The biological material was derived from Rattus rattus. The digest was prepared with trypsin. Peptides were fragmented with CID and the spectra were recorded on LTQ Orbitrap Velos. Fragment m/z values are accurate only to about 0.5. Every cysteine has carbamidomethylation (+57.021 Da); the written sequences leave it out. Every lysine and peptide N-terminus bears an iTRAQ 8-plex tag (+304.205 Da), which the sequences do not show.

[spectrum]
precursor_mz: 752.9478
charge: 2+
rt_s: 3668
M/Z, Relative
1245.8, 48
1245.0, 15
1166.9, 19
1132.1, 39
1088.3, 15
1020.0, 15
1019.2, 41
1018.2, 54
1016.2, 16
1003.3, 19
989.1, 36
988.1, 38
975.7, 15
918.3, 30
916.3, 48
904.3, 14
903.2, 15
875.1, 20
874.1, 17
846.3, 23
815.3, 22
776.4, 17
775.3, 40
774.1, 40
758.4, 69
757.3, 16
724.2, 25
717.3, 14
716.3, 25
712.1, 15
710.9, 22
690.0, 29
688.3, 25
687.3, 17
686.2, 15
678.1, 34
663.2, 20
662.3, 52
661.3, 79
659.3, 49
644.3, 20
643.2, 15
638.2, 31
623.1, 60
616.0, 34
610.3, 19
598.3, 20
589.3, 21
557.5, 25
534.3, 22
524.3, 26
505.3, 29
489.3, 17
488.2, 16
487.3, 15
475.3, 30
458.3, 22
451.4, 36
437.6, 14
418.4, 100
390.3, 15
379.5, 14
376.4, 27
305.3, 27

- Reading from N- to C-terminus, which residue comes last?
  Leucine or isoleucine, L/I.

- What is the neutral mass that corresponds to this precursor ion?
  1503.881 Da, from (m/z − 1.00728) × 2.

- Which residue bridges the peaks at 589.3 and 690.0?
  The observed gap, 100.7, agrees with the residue mass of threonine (T), 101.0.

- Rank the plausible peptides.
  ALGLVGTSELQL
Confidence: 0.99

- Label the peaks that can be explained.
  376.4: b1, 489.3: b2, 589.3: y5, 659.3: b4, 690.0: y6, 758.4: b5, 815.3: b6, 846.3: y8, 916.3: b7, 1003.3: b8, 1016.2: y10, 1245.8: b10

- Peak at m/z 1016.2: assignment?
  The ion at m/z 1016.2 is y10, corresponding to the last 10 residues (GLVGTSELQL), charge 1+.

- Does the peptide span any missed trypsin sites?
  No.